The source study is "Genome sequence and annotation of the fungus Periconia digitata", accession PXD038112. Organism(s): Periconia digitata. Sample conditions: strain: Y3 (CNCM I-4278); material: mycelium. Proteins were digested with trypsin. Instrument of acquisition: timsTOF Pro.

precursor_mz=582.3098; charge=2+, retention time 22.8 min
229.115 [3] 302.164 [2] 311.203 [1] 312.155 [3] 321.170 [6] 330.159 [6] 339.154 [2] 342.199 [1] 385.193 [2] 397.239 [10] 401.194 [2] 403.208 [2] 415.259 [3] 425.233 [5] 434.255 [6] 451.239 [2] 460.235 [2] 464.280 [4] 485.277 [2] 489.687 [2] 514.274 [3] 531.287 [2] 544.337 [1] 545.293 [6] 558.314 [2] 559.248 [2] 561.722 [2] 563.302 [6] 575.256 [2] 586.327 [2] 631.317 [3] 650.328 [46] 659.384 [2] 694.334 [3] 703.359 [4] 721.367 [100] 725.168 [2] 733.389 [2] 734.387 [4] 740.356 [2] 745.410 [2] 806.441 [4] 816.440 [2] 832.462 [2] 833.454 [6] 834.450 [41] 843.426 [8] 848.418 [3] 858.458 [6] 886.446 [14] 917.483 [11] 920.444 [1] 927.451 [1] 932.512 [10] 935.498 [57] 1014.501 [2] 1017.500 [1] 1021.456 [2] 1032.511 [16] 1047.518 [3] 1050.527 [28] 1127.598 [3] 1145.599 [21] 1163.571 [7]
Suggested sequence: LDTLASEISSK (almost certain)
Modifications: none | Chemical formula: C49H86N12O20 | Monoisotopic mass: 1162.6081 Da | Precursor mass error: -2.6 ppm | Intensity explained: 71% | Cleavages seen: 9 of 10 | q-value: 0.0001 | Protein match: Very-long-chain 3-oxoacyl-CoA reductase (PDIGIT_LOCUS10686, A0A9W4UNP2) | Position in protein: 101-111 | Organism: Periconia digitata
Peak annotations: 229.115 (b2); 302.164 (a3); 312.155 (b3-H2O); 321.170 (y3); 330.159 (b3); 425.233 (b4-H2O); 434.255 (y4); 514.274 (b5); 545.293 (y5-H2O); 563.302 (y5); 650.328 (y6); 703.359 (y7-H2O); 721.367 (y7); 816.440 (y8-H2O); 834.450 (y8); 843.426 (b8); 917.483 (y9-H2O); 935.498 (y9); 1017.500 (b10); 1032.511 (y10-H2O); 1050.527 (y10)